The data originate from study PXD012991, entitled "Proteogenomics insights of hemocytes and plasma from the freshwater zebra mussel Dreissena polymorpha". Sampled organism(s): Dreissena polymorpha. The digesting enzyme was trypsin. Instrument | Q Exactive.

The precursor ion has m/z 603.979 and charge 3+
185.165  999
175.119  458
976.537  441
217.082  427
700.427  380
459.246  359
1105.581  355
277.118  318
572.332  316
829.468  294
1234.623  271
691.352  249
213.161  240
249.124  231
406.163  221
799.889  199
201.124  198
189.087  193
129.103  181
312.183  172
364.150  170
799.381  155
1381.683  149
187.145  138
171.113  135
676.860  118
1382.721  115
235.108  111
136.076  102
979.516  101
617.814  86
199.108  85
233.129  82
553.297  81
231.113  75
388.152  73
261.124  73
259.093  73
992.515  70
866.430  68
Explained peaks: 185.165 (a2+) | 175.119 (y1+) | 976.537 (y7+) | 217.082 (int SE) | 700.427 (y5+) | 459.246 (y3+) | 1105.581 (y8+) | 277.118 (int EF) | 572.332 (y4+) | 829.468 (y6+) | 1234.623 (y9+) | 691.352 (y10++) | 213.161 (b2+) | 249.124 (int EF-CO) | 406.163 (int EFE) | 799.889 (y12++ isotope) | 201.124 (int LS) | 189.087 (int SE-CO) | 364.150 (int SEF) | 799.381 (y12++) | 1381.683 (y10+) | 617.814 (y9++) | 553.297 (y8++) | 388.152 (int EFE-H2O) | 259.093 (int EE)
Best hit: VLSEFEEFEKLFHR
Confidence: 99%
Modified residues: none; Elemental formula: C85H124N20O24; Monoisotopic mass: 1808.9097 Da; Organism: Dreissena polymorpha; Observed mass: 1808.915 Da; Order taken from the database: V1-L2, S3-E4, F12-H13